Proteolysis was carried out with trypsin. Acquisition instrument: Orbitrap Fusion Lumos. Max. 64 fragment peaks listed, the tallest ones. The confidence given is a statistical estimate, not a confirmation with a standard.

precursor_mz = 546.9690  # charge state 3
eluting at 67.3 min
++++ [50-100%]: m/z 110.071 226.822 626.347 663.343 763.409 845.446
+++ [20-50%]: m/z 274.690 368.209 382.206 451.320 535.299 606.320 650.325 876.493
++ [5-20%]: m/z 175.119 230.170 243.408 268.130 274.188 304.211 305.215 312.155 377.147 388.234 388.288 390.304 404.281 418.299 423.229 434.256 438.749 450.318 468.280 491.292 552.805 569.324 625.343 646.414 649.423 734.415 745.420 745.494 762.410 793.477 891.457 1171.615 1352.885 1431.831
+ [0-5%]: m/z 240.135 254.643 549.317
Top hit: (tmtpro)-YTGHLIDFNVR
P(correct): 99%
Competing matches: nothing close
Precursor error: +0.1 ppm; Explained intensity: 45%; Cleavages seen: 10 of 10; Neutral mass: 1637.885 Da; Residues the ladder does not order: none
Explained peaks:
* 175.119 = y1
* 274.188 = y2
* 388.234 = y3
* 535.299 = y4
* 650.325 = y5
* 1171.615 = y10
* 468.280 = b1
* 569.324 = b2
* 626.347 = b3
* 763.409 = b4
* 382.206 = b4 2+
* 876.493 = b5
* 438.749 = b5 2+
* 552.805 = b7 2+
* 377.147 = internal DFN
* 110.071 = imm(H)
* 305.215 = tag ion